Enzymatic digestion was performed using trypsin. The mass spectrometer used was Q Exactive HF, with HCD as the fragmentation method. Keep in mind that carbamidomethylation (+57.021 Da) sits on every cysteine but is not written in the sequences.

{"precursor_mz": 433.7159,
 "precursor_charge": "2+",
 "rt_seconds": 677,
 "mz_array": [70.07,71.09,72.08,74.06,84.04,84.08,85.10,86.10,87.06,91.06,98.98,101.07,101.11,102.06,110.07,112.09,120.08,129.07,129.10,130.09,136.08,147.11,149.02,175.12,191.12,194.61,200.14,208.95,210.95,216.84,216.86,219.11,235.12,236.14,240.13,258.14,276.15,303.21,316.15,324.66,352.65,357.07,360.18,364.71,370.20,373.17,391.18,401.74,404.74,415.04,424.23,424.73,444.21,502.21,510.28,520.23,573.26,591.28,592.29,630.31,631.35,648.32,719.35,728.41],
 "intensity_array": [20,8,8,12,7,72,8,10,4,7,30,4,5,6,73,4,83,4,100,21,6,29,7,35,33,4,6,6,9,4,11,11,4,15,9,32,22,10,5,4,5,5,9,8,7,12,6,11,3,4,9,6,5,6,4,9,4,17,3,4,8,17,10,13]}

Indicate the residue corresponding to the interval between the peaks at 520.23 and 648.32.
The peaks are 128.09 apart, matching lysine (K) with residue mass 128.09.

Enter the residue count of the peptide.
7 amino acid residues.

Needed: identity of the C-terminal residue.
Lysine, i.e. K.

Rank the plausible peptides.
{"FAKEDEK": "confident"}

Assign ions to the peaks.
imm. E-H2O 84.04
imm. K-NH3 84.08
imm. K 101.11
imm. E 102.06
imm. F 120.08
y(1)-H2O 129.10
y(1)-NH3 130.09
y(1) 147.11
a(2) 191.12
b(2) 219.11
y(2)-H2O 258.14
y(2) 276.15
y(5)-NH3^2+ 316.15
y(5)^2+ 324.66
y(6)^2+ 360.18
y(3)-H2O 373.17
y(3) 391.18
AKED internal 444.21
y(4)-H2O 502.21
y(4) 520.23
b(5) 591.28
y(5)-H2O 630.31
y(5) 648.32
y(6) 719.35

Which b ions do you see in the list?
b2 and b5.

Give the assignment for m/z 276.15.
The ion at m/z 276.15 is y(2), corresponding to the last 2 residues (EK), charge 1+.

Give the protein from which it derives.
Cytosolic HSP70 (QR46_4664, A0A132NNL3), residues 555 to 561.

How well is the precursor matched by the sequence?
m/z (calc) = 433.7164; error = -1.0 ppm.